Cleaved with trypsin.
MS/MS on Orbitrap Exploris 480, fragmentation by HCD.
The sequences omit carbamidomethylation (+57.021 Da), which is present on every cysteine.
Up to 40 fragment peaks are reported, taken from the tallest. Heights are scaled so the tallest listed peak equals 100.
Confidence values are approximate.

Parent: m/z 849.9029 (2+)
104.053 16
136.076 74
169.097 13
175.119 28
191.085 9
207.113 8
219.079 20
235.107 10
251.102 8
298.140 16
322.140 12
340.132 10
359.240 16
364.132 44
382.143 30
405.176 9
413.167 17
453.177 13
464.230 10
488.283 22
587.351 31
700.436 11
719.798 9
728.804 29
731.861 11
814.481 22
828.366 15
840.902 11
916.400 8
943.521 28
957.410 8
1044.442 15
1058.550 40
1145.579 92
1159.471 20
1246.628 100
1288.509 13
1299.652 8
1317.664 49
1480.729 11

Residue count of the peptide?
The peptide is 15 residues long.

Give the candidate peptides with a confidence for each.
MSYATSDENIVEAIR
Confidence: very strong

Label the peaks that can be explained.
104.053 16 Imm-M
136.076 74 Imm-Y
169.097 13 none
175.119 28 y1
191.085 9 a2
207.113 8 YA-CO internal
219.079 20 b2
235.107 10 YA internal
251.102 8 SY internal
298.140 16 none
322.140 12 SYA internal
340.132 10 none
359.240 16 y3
364.132 44 b3-H2O
382.143 30 b3
405.176 9 none
413.167 17 none
453.177 13 b4
464.230 10 none
488.283 22 y4
587.351 31 y5
700.436 11 y6
719.798 9 none
728.804 29 none
731.861 11 y13-H2O++
814.481 22 y7
828.366 15 none
840.902 11 p-H2O++
916.400 8 none
943.521 28 y8
957.410 8 none
1044.442 15 none
1058.550 40 y9
1145.579 92 y10
1159.471 20 none
1246.628 100 y11
1288.509 13 none
1299.652 8 y12-H2O
1317.664 49 y12
1480.729 11 y13

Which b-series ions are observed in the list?
b2, b3 and b4.